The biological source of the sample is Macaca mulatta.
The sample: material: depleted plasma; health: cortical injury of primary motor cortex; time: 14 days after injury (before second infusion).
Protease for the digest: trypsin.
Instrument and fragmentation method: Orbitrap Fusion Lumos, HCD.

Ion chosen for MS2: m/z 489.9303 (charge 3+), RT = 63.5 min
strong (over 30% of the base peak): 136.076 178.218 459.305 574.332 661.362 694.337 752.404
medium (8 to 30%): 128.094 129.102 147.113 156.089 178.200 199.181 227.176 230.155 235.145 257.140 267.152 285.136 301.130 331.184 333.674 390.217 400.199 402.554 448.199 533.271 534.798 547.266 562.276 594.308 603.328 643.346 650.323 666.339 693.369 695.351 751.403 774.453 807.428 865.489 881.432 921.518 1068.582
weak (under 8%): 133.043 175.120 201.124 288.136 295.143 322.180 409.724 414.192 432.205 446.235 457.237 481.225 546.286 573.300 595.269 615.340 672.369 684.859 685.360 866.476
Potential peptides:
#1 VYHFFISDGVRK (very strong, 99%)
Modified residues: none; Chemical formula: C70H102N18O17; Calculated monoisotopic mass: 1466.7670 Da; Precursor error: +1.4 ppm; Matched intensity: 60%; Neutral mass: 1466.769 Da; Specificity: one end was not made by the enzyme; Order not shown by the fragments: G9-R11
Explained peaks: 129.102 -> y1-H2O, 136.076 -> imm(Y), 147.113 -> y1, 201.124 -> internal IS, 230.155 -> y4++, 235.145 -> a2, 257.140 -> internal HF-CO, 267.152 -> internal FF-CO, 285.136 -> internal HF, 295.143 -> internal FF, 301.130 -> internal YH, 322.180 -> y6-H2O++, 331.184 -> y6++, 400.199 -> b3, 402.554 -> y10+++, 432.205 -> internal HFF, 448.199 -> internal YHF, 459.305 -> y4, 534.798 -> y9++, 547.266 -> b4, 574.332 -> y5, 595.269 -> internal YHFF, 603.328 -> y10++, 643.346 -> y6-H2O, 661.362 -> y6, 666.339 -> a5, 684.859 -> y11++, 685.360 -> y11++ M+1, 694.337 -> b5, 774.453 -> y7, 807.428 -> b6, 921.518 -> y8, 1068.582 -> y9